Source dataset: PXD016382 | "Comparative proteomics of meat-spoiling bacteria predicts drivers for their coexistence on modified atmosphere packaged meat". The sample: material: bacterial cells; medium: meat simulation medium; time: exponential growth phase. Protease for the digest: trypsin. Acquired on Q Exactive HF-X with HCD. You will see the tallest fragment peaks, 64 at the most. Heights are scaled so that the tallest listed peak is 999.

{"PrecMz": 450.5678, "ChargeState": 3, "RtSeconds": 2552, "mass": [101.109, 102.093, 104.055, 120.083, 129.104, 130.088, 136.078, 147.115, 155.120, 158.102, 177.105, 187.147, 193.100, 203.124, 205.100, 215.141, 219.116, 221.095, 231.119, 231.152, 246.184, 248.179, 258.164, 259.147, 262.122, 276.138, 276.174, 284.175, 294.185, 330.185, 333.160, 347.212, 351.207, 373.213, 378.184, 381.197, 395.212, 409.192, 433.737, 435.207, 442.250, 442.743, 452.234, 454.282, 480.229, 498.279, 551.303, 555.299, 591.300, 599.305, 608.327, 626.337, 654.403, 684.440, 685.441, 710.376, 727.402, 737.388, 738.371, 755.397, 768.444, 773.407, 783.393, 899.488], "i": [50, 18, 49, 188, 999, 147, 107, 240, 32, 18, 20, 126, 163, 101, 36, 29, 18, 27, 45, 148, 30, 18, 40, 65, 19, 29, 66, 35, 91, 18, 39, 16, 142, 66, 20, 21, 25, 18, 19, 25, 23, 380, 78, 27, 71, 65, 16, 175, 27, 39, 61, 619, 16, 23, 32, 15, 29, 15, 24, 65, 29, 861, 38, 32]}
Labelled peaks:
| m/z | ion |
|---|---|
| 129.10 | y(1)-H2O |
| 147.12 | y(1) |
| 193.10 | a(2) |
| 130.09 | y(1)-NH3 |
| 136.08 | Imm-Y |
| 101.11 | Imm-K |
| 104.06 | Imm-M |
| 284.18 | y(2) |
| 899.49 | y(8) |
| 768.44 | y(7) |
| 454.28 | y(4) |
| 221.10 | b(2) |
| 654.40 | y(6) |
Leading candidate: GYMVMNSIAVHK
Reliability: fairly high, 90%
Modifications: none; Elemental formula: C59H96N16O16S2; Calculated monoisotopic mass: 1348.6632 Da; Precursor error: +13.6 ppm; Matched intensity: 31%; Measured neutral mass: 1348.682 Da
Looks chimeric with: KFAGFGFK/2 at m/z 451.26, with b(2) 276.17, y(2) 294.19, b(3) 347.21, y(3) 351.21, y(4) 498.28, b(5) 551.30, y(5) 555.30, b(6) 608.33, y(6) 626.34, b(7) 755.40, y(7) 773.41